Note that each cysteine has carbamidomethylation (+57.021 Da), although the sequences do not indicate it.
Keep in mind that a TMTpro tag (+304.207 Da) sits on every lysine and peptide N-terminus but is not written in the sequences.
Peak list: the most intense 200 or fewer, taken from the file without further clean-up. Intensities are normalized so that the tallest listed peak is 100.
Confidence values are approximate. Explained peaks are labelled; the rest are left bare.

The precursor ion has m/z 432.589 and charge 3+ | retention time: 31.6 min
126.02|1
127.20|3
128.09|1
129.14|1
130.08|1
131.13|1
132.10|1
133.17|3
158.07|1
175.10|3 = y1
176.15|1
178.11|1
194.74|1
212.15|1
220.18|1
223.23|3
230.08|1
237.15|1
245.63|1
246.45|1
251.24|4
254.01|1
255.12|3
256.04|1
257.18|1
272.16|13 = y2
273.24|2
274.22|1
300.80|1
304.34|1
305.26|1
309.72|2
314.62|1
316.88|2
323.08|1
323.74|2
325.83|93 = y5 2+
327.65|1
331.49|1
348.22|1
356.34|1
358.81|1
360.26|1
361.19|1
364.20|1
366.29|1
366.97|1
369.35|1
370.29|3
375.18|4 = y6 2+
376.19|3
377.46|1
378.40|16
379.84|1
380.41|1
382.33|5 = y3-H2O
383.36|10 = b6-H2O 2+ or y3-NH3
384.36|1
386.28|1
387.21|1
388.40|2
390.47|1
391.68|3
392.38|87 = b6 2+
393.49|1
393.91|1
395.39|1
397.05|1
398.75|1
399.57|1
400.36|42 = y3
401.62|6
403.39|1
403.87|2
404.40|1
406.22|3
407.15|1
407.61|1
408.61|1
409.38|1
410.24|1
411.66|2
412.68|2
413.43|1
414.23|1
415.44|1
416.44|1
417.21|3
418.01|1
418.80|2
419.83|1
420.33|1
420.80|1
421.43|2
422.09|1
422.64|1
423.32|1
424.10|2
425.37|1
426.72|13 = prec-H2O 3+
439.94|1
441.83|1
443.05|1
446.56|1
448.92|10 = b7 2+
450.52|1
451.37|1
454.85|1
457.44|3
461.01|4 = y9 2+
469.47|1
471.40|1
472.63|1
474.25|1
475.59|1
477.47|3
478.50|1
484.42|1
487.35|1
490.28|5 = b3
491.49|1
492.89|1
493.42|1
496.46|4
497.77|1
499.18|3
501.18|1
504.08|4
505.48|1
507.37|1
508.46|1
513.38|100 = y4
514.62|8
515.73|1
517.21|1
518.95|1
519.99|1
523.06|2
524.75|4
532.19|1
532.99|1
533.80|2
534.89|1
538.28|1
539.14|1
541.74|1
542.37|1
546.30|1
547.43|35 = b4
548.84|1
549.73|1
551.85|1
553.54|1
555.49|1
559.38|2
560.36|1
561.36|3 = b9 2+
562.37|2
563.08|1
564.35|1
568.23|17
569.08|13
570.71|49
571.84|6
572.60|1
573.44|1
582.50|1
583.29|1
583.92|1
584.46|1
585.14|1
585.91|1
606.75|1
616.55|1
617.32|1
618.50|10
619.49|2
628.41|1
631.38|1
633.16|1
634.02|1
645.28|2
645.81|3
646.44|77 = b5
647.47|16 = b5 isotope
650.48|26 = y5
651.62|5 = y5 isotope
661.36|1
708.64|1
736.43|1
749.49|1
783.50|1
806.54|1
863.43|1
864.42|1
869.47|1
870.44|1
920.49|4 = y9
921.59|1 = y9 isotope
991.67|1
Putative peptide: AGGGVHIQPR, 99%
Monoisotopic mass: 1294.7431 Da
From protein: NADH dehydrogenase [ubiquinone] 1 beta subcomplex subunit 2, mitochondrial (Ndufb2, Q9CPU2)
Position in protein: 34-43
Measured neutral mass: 1294.745 Da
Residues the ladder does not order: none

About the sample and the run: The sample material stems from Mus musculus. Experimental condition: material: retina; mixed conditions: nine mouse strains at 4, 12 and 18 months, both sexes, plus pooled carrier channel. The proteins had been digested by trypsin. Instrument: Orbitrap Eclipse; fragmentation: CID. The fragment scans are low resolution (about ±0.5 m/z).